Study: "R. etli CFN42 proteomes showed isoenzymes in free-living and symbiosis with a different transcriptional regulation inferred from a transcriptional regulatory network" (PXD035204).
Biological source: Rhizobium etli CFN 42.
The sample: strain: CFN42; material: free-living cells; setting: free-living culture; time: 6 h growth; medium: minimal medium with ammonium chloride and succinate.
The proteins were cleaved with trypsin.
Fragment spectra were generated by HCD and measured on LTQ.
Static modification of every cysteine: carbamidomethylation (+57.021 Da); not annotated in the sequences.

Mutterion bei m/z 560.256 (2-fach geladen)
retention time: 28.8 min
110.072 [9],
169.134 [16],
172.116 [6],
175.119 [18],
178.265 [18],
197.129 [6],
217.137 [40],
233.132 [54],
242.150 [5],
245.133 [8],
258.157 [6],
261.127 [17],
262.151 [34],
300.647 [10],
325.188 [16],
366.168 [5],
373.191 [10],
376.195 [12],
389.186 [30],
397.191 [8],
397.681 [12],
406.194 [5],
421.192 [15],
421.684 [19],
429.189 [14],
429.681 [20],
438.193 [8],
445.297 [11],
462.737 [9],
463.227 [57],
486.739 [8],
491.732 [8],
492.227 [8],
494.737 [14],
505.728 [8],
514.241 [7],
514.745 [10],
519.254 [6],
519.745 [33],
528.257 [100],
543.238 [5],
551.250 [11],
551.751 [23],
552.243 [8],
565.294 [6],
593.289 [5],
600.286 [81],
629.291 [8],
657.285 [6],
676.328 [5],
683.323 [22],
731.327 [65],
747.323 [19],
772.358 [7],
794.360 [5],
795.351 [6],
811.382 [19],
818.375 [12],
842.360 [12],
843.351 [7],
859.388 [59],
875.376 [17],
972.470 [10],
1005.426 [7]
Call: M(+15.99)LQMHSNSR [high]
PTMs: oxidation on M1; Chemical formula: C43H74N16O15S2; Theoretical neutral mass: 1118.4961 Da; Bond coverage: 8 of 8; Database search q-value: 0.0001; From protein: Elongation factor G (fusA, Q2K9L9); Position in protein: 360-368; Protein's organism: Rhizobium etli; Measured neutral mass: 1118.497 Da; Order not fixed by the main ion series: none
Identified fragments: y1 = 175.119, y2 = 262.151, y3 = 376.195, y4 = 463.227, y5 = 600.286, y5(2+) = 300.647, y6 = 731.327, y6(2+) = 366.168, y7 = 859.388, y8 = 972.470, y8(2+) = 486.739, b2 = 261.127, b3 = 389.186, b5 = 657.285, b7(2+) = 429.681, y7-NH3 = 842.360, y7-H2O(2+) = 421.192, y7-NH3(2+) = 421.684, b2-CH4SO = 197.129, b3-CH4SO = 325.188, b5-CH4SO = 593.289, b7-CH4SO = 794.360, a2 = 233.132, a5 = 629.291, parent-CH4SO(2+) = 528.257, parent-H2O(2+) = 551.250, LQ internal = 242.150, LQM internal = 373.191, Imm-H = 110.072